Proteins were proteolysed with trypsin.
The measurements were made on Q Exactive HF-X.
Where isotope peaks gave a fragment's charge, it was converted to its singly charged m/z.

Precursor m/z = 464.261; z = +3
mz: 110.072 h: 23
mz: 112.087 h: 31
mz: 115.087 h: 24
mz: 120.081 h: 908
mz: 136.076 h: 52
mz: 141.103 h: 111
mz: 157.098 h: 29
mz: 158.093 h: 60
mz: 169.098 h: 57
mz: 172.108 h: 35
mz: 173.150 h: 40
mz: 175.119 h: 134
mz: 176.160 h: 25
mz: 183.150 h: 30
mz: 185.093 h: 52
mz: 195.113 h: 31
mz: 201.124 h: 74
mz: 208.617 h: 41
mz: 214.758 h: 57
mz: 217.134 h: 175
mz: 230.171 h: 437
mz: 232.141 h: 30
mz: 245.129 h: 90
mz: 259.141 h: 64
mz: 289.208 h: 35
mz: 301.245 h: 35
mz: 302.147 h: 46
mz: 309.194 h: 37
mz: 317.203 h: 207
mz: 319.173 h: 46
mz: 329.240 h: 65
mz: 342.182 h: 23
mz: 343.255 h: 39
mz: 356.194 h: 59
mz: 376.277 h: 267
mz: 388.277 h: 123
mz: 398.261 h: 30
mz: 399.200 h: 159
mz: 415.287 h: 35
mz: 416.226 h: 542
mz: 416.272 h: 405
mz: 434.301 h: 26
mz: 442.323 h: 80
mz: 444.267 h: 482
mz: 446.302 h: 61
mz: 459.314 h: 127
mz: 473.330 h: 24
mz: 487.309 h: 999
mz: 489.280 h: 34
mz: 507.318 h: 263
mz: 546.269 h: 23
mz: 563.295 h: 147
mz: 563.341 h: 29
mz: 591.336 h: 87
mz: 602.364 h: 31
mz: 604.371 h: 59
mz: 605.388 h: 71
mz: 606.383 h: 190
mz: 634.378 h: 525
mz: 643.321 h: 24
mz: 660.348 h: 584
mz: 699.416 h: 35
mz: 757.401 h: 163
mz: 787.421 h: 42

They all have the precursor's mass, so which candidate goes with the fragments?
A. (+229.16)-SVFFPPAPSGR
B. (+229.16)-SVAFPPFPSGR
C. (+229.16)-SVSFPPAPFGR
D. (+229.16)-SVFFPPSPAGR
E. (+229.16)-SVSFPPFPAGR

Answer: B ((+229.16)-SVAFPPFPSGR). In terms of matched b and y ions, the counts are 8 for A, 12 for B, 4 for C, 5 for D and 4 for E.

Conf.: 99%
Fragment assignments: 175.119 = y1; 232.141 = y2; 319.173 = y3; 416.226 = y4; 208.617 = y4++; 563.295 = y5; 660.348 = y6; 757.401 = y7; 317.203 = b1; 416.272 = b2; 487.309 = b3; 634.378 = b4; 158.093 = y1-NH3; 302.147 = y3-NH3; 399.200 = y4-NH3; 546.269 = y5-NH3; 643.321 = y6-NH3; 398.261 = b2-H2O; 289.208 = a1; 388.277 = a2; 459.314 = a3; 606.383 = a4; 157.098 = internal-PS-CO; 185.093 = internal-PS; 195.113 = internal-PP; 217.134 = internal-FP-CO; 245.129 = internal-FP; 342.182 = internal-FPP; 112.087 = immonium R-NH3; 120.081 = immonium F; 230.171 = cleaved tag